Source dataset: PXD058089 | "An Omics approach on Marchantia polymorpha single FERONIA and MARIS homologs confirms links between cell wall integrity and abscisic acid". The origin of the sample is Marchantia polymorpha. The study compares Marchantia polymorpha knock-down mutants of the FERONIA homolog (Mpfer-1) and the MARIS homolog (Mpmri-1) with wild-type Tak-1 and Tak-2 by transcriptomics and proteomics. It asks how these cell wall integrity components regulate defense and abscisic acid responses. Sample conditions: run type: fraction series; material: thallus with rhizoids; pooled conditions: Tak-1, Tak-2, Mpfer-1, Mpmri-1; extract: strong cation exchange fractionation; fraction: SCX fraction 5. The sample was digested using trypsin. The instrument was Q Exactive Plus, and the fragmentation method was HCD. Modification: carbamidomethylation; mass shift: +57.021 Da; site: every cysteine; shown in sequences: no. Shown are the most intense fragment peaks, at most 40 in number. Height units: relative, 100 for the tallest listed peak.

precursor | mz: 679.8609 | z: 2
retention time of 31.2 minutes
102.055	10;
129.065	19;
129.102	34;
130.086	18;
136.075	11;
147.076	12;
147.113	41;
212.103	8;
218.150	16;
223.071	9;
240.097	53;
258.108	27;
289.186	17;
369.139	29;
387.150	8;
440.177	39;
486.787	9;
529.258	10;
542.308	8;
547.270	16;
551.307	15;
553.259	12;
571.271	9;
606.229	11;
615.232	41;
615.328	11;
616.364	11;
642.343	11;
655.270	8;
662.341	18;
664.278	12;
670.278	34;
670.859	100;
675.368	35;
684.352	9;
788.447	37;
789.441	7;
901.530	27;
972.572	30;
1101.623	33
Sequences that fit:
* EQEALIKEEAAK	99%
Modified residues: none
Precursor error: -1.2 ppm
Matched intensity: 74%
Protein match: Mitochondrial proton/calcium exchanger protein (Mp_5g07930, A0AAF6BG25)
Residues: 549-560
Organism: Marchantia polymorpha
Marked peaks: 102.055 a1 | 129.102 y1-H2O | 130.086 y1-NH3 | 147.113 y1 | 218.150 y2 | 240.097 b2-H2O | 258.108 b2 | 289.186 y3 | 369.139 b3-H2O | 387.150 b3 | 440.177 b4-H2O | 486.787 y9(2+) | 529.258 y5-H2O | 542.308 y10-H2O(2+) | 547.270 y5 | 551.307 y10(2+) | 553.259 b5-H2O | 571.271 b5 | 670.859 prec-H2O(2+) | 675.368 y6 | 684.352 b6 | 788.447 y7 | 901.530 y8 | 972.572 y9 | 1101.623 y10